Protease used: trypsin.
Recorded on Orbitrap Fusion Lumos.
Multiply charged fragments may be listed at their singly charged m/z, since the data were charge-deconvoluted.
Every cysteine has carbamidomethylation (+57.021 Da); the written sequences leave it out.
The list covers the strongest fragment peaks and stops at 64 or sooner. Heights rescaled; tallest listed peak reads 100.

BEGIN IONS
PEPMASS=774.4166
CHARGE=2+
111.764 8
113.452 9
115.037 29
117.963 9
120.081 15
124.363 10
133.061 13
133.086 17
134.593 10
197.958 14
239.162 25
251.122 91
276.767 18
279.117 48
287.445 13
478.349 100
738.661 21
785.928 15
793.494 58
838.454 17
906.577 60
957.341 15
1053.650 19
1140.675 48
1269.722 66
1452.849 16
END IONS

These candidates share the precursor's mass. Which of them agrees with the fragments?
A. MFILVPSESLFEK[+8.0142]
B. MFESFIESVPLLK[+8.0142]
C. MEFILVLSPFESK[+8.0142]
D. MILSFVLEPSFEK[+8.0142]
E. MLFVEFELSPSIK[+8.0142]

(B)

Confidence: secure
What each peak is: 120.081 = Imm-F; 251.122 = a2+; 279.117 = b2+; 478.349 = y4+; 793.494 = y7+; 906.577 = y8+; 1053.650 = y9+; 1140.675 = y10+; 1269.722 = y11+